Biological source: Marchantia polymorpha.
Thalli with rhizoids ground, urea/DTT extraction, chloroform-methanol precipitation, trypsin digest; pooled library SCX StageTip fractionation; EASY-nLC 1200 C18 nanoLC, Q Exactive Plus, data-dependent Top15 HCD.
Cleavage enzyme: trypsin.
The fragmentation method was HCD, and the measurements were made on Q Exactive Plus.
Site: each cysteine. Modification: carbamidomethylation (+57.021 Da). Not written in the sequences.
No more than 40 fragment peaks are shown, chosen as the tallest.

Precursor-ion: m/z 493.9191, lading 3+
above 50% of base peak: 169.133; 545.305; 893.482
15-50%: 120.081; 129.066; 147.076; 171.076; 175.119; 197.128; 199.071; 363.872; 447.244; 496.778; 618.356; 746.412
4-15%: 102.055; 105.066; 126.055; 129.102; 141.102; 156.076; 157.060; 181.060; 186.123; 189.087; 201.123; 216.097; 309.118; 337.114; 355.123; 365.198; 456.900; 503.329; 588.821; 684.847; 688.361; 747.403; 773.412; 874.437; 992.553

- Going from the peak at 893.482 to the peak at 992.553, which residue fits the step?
  The distance between the peaks is 99.071, which fits the residue mass of valine (V), 99.068.

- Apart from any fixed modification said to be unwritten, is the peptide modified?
  No, nothing to report.

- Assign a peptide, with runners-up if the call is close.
  1) ESSSPVFQDSLKR (confidence 99%)

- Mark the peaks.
  102.055,a1
120.081,F immonium
169.133,internal-PV-CO
175.119,y1
189.087,a2
197.128,internal-PV
199.071,b2-H2O
201.123,internal-SL
365.198,y6-NH3++
447.244,y7++
496.778,y8++
503.329,y4
545.305,y9++
588.821,y10++
618.356,y5
746.412,y6
893.482,y7
992.553,y8

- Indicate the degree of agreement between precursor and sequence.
  Expected m/z 493.9195; deviation -0.7 ppm.